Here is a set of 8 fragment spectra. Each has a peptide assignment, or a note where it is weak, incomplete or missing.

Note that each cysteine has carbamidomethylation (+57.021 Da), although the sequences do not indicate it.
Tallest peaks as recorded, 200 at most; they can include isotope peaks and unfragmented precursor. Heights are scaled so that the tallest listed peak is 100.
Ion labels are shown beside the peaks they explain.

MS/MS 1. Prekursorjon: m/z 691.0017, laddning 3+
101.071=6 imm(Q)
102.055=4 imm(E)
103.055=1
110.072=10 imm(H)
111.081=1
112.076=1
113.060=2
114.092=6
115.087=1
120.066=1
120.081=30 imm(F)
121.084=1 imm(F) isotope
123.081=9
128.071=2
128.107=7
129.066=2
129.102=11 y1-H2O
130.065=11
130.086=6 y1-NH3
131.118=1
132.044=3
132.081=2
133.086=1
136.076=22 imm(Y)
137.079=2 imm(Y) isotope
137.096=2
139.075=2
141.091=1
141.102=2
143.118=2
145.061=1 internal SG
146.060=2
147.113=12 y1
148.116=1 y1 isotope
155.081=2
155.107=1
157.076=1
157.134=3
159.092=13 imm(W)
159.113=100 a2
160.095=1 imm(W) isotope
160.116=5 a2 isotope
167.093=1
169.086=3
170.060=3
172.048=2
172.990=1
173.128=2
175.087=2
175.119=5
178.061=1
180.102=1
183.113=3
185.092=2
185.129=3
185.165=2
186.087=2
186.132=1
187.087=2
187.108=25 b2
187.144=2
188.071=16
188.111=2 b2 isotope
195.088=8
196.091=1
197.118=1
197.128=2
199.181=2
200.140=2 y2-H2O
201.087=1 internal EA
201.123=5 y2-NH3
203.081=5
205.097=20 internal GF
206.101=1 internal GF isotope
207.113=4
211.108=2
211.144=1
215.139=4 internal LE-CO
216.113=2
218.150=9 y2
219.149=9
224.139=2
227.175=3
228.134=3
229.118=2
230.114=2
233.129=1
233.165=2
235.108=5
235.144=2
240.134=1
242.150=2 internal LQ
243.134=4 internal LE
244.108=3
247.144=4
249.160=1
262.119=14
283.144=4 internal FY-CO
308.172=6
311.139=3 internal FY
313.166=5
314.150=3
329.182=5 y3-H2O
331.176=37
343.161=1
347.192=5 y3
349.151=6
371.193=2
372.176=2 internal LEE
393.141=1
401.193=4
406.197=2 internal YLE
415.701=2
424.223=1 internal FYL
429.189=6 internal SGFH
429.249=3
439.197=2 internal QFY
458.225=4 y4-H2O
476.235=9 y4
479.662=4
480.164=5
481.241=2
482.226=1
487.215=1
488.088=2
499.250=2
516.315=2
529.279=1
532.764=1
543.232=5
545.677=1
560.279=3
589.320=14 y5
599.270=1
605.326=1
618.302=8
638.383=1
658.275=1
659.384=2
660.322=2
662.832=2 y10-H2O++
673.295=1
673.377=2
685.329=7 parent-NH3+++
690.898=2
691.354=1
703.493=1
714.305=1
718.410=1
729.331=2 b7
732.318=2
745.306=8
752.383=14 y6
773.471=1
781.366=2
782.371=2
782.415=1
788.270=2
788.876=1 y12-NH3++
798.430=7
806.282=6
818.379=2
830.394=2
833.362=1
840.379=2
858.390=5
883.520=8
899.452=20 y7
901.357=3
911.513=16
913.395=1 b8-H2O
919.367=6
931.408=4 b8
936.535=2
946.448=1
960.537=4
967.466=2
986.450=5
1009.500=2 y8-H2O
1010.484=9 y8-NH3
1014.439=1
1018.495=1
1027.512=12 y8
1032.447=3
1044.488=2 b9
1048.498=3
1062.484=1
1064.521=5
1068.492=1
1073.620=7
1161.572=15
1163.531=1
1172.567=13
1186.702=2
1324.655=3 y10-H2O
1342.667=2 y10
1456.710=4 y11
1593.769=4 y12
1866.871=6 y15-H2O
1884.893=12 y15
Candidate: SVSGFHNW(ox)LQFYLEEAK (0.70)
Observed mass: 2069.983 Da

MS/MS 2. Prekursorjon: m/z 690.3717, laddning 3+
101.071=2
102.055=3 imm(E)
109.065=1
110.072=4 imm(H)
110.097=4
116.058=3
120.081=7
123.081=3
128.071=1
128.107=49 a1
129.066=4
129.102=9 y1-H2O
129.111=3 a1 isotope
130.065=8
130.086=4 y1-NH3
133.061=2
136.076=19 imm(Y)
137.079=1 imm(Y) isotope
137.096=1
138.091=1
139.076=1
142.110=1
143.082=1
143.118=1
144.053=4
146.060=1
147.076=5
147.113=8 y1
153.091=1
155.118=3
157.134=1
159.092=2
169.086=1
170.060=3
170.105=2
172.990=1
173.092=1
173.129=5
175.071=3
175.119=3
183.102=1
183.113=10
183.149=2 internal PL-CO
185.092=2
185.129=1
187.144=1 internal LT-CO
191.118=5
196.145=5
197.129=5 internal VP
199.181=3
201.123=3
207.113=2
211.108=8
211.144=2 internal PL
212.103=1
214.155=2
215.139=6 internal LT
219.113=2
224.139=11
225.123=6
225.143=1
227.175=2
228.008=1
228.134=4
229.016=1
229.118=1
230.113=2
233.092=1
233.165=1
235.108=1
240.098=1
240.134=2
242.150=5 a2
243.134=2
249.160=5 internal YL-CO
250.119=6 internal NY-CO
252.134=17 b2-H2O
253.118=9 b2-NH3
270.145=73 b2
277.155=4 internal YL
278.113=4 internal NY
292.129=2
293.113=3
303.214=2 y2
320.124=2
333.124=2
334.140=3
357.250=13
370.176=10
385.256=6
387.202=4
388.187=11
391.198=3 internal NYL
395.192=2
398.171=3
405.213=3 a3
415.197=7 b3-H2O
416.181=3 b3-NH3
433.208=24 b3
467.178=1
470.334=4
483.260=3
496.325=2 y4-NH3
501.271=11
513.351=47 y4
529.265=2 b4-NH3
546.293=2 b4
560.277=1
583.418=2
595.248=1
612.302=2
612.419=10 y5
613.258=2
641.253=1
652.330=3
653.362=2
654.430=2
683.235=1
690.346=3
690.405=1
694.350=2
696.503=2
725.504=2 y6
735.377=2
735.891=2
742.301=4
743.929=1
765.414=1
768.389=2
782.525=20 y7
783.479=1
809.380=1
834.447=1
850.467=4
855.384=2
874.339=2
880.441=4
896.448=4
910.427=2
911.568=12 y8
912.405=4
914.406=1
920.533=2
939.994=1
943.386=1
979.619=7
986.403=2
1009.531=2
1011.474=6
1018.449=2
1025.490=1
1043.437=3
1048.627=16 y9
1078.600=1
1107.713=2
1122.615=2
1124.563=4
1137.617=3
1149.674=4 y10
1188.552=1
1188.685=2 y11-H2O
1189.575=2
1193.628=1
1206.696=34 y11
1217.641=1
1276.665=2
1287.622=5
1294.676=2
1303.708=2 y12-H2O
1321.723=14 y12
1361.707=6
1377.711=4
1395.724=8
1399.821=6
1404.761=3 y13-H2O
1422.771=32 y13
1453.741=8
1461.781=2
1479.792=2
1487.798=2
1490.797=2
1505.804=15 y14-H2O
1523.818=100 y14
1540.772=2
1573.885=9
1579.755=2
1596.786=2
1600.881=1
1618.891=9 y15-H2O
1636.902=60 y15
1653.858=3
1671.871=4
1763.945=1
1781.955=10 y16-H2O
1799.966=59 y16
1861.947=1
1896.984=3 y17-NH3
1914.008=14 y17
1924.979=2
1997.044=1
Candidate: (ac)-LNYLTTDGTHEGLVPLRK (0.70)
Observed mass: 2068.093 Da

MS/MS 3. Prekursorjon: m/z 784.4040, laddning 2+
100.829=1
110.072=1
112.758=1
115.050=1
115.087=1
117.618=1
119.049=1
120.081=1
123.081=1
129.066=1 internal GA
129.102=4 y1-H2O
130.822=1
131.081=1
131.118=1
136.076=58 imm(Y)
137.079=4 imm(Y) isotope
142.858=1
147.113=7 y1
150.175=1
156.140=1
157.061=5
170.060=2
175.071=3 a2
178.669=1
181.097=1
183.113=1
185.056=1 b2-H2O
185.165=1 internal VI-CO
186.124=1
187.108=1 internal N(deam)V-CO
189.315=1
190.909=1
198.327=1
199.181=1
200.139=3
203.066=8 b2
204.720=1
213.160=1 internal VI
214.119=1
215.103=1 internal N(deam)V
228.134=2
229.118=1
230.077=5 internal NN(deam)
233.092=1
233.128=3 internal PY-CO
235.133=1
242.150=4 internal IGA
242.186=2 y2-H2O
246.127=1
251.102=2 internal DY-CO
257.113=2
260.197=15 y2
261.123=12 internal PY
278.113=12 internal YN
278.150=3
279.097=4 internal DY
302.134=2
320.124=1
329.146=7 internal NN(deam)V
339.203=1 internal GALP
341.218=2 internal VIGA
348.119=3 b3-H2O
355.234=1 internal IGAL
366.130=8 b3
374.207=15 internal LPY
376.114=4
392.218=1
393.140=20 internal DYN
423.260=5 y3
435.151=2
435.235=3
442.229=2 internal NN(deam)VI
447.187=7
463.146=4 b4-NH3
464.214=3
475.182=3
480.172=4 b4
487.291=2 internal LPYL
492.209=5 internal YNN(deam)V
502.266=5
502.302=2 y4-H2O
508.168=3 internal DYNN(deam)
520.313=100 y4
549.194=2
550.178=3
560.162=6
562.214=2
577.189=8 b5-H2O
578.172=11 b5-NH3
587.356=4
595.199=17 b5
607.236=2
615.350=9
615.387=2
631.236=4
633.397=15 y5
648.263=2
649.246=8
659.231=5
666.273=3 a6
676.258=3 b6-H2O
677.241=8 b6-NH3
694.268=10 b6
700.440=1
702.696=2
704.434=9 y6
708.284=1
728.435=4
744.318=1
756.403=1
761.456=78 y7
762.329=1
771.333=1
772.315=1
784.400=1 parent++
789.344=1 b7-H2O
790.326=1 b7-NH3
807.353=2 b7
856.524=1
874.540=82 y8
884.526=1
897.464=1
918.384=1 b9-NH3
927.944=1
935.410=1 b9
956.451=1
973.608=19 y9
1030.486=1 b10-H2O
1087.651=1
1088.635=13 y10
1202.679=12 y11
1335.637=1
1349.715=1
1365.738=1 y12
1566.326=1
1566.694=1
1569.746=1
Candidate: SDYNN(deam)VIGALPYLK (0.99)
Modifications: deamidation on N5
Bond coverage: 12 of 13
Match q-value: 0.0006
Observed mass: 1566.793 Da

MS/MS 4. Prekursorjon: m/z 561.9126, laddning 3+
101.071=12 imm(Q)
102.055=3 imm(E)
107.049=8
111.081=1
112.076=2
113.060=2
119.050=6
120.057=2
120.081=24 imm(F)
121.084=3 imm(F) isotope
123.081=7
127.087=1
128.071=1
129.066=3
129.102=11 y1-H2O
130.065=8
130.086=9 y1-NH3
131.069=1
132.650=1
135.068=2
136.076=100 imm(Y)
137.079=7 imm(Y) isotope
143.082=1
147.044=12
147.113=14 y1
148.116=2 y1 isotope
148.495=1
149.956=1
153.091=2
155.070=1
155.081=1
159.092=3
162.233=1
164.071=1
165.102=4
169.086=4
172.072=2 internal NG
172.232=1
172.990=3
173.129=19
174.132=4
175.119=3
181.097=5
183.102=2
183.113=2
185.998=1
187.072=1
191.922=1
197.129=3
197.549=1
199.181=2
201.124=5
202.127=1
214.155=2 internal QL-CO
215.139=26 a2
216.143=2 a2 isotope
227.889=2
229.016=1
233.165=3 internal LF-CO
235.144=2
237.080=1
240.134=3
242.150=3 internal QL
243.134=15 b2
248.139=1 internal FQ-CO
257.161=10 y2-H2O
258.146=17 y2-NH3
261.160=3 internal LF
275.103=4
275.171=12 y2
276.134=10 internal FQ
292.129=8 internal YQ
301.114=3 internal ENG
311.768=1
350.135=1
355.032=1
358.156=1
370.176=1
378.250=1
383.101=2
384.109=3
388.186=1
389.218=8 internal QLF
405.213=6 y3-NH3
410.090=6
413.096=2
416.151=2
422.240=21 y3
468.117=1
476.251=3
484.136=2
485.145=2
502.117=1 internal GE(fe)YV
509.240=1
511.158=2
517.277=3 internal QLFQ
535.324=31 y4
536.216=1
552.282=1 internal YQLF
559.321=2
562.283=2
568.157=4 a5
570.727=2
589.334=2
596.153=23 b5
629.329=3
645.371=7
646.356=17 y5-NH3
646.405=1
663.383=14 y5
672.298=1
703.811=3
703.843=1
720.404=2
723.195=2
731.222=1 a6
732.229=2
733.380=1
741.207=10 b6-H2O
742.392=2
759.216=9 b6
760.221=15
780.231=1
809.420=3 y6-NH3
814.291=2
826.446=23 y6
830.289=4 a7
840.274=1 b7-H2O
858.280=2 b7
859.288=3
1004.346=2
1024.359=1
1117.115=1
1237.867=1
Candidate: IENGEYVYQLFQK + an iron(III) ion in place of three protons (+52.911 Da) (site open) (0.90)
Observed mass: 1682.716 Da

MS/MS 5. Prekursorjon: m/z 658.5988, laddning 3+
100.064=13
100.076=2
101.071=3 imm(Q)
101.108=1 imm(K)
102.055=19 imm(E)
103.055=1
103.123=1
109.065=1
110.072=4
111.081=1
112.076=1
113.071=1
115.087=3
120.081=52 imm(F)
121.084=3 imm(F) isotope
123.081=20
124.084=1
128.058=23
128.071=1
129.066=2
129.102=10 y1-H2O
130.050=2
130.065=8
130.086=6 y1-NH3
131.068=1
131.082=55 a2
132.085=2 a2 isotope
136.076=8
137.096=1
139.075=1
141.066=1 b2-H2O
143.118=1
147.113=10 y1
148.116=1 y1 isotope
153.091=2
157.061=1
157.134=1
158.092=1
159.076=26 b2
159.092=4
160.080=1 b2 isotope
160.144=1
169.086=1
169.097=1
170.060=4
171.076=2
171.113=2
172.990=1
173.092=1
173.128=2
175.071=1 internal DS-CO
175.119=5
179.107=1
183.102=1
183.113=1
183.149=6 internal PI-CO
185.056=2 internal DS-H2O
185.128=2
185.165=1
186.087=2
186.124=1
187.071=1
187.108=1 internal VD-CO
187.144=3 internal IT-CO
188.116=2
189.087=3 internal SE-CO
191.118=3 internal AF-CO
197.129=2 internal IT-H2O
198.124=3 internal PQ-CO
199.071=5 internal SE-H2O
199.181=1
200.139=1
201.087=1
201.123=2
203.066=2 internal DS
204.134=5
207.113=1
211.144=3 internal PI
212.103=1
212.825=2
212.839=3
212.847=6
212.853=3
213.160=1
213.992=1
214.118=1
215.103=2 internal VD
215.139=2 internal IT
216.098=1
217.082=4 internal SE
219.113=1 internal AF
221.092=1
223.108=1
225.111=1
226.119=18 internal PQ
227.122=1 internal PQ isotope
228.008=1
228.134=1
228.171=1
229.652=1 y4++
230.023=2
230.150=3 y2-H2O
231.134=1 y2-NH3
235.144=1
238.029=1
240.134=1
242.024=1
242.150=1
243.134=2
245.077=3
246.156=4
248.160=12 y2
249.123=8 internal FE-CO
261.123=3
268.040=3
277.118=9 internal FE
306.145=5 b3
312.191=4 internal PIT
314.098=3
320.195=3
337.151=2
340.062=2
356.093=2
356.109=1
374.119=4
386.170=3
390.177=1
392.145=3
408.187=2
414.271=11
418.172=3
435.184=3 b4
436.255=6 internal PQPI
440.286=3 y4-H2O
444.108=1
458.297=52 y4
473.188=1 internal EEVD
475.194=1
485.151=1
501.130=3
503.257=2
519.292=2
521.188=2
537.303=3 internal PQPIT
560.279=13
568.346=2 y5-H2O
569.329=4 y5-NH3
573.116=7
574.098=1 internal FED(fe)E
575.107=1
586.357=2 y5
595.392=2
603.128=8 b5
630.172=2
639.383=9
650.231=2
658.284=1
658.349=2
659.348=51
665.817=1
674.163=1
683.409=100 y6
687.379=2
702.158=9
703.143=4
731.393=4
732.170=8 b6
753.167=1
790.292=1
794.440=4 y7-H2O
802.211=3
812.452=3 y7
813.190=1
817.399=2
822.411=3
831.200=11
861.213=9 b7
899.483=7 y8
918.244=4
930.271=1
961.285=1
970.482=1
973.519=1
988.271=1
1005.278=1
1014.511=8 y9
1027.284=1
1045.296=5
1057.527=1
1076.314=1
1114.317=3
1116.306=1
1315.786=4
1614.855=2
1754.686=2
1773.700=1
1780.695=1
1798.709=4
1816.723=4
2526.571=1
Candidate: SAFEDEEVDSEPQPITK, carrying an iron(III) ion in place of three protons (+52.911 Da) at an undetermined site (0.90)
Observed mass: 1972.775 Da

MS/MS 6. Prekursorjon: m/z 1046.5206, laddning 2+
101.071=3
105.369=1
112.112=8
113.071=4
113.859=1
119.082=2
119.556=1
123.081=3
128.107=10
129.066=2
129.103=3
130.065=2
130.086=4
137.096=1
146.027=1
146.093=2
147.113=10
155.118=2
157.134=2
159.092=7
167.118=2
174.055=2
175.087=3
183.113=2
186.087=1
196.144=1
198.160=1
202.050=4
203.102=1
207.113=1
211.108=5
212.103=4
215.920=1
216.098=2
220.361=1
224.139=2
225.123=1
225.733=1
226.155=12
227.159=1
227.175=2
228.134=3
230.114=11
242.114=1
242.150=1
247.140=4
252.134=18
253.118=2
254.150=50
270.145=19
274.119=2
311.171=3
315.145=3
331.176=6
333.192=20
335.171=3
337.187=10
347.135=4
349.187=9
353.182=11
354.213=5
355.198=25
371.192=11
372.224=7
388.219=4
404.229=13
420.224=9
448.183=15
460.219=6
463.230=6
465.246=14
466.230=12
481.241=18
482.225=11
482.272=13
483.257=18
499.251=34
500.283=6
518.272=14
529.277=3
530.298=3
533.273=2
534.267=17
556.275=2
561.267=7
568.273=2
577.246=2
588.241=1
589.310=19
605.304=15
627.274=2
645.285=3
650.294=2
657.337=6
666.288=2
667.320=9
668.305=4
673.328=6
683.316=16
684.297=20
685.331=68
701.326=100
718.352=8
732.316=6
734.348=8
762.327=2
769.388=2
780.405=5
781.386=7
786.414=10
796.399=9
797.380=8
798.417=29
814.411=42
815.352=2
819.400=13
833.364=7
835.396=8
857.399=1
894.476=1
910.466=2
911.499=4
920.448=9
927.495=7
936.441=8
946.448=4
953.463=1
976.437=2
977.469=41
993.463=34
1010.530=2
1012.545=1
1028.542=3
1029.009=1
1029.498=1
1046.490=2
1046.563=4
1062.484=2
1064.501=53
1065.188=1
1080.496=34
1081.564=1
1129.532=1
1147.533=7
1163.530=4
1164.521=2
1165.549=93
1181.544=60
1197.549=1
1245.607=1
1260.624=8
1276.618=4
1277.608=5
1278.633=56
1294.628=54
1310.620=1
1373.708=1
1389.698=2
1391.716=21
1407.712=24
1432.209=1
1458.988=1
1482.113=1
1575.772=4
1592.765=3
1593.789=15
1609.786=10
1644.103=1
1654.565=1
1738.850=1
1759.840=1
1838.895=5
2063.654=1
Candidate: no reliable match
Observed mass: 2091.027 Da

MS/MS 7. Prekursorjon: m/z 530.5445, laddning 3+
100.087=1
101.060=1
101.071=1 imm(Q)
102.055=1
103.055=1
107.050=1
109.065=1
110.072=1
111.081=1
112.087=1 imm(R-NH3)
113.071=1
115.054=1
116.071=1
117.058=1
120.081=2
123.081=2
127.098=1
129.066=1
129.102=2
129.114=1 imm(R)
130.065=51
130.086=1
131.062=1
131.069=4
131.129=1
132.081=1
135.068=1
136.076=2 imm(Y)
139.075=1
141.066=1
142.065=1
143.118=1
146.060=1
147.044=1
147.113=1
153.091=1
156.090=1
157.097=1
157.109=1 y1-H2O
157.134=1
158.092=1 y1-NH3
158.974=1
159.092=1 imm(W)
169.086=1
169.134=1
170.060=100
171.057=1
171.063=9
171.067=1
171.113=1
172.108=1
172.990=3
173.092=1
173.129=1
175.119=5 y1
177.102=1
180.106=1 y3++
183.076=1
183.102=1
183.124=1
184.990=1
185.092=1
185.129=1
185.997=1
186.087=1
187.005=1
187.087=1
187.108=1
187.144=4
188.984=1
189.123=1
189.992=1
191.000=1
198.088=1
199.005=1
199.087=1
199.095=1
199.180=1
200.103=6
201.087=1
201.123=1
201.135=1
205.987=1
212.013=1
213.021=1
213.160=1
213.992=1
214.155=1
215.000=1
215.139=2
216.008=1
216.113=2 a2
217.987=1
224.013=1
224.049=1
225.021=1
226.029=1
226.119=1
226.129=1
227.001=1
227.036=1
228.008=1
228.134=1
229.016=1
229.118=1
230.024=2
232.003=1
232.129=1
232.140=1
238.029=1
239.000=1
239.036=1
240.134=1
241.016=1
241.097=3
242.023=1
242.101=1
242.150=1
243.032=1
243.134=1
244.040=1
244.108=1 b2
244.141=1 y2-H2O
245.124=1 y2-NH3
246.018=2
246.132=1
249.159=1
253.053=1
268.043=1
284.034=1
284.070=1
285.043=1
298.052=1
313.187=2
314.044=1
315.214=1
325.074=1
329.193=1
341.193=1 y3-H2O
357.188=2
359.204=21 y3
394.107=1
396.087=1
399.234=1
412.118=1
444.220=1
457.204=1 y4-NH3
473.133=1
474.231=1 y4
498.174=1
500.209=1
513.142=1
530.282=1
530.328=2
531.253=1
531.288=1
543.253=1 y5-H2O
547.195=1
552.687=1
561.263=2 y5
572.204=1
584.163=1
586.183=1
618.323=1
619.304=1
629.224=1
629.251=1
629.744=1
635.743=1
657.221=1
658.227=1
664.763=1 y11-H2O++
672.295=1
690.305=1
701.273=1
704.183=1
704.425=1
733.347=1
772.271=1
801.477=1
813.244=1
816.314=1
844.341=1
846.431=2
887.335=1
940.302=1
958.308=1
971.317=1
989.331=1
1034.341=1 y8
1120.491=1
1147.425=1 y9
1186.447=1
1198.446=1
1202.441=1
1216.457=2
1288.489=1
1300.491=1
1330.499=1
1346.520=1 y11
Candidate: GWAQLYQESDPSR with an iron(III) ion in place of three protons (+52.911 Da); the site is not settled (0.40)
Observed mass: 1588.612 Da

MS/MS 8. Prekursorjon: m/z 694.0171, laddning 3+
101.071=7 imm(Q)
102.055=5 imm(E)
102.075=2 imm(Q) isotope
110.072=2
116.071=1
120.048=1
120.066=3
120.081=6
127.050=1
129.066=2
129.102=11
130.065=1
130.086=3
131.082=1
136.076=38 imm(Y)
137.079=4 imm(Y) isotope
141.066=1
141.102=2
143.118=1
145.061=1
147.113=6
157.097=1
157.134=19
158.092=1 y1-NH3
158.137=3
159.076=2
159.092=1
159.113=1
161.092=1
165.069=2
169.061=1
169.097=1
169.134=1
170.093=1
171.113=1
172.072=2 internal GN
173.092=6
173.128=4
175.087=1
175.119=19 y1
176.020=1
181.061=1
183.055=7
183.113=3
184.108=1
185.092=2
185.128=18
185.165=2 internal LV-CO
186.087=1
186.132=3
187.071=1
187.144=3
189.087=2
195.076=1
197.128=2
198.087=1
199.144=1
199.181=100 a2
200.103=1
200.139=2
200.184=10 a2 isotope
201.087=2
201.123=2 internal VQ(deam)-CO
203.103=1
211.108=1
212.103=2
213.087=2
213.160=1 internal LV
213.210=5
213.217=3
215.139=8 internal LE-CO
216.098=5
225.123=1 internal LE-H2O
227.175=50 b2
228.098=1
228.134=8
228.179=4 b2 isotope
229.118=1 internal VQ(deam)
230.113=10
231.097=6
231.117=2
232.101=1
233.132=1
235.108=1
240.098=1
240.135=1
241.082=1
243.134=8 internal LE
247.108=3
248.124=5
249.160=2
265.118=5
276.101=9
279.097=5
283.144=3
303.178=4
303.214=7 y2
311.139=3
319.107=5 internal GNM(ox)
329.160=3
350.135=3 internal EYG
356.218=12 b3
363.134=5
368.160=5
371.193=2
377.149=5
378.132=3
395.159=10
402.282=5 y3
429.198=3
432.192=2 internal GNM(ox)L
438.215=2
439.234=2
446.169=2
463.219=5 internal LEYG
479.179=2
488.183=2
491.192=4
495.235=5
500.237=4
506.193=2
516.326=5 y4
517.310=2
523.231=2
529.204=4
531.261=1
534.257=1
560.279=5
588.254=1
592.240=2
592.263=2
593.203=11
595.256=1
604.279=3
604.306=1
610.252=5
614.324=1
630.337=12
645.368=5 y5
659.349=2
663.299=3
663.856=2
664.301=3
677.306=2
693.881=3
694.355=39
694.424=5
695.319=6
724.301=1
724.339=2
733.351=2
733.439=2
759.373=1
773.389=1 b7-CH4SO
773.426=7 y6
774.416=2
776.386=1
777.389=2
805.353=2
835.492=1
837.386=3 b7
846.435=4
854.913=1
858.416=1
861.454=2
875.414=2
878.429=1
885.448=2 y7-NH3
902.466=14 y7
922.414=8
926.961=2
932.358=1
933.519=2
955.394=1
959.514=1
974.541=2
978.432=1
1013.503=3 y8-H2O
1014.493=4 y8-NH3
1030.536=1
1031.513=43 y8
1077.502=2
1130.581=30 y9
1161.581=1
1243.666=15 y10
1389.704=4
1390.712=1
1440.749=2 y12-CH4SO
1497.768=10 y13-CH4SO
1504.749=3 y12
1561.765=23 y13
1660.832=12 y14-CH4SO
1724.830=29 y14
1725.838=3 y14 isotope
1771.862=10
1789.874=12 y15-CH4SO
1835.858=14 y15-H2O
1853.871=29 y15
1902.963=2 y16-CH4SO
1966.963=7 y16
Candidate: LLEYGNM(ox)LVQ(deam)EQENVKR (0.99)
Modifications: oxidation on M7 and deamidation on Q10
Bond coverage: 15 of 16
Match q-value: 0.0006
Observed mass: 2079.029 Da

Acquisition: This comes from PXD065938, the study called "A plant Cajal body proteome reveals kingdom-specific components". The sample was sourced from Nicotiana benthamiana. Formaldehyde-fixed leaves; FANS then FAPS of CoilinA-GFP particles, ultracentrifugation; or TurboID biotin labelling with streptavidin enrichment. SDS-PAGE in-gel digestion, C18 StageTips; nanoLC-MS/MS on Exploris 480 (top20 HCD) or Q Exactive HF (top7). The proteins underwent trypsin digestion. Charge deconvolution was applied to those fragments whose charge was readable.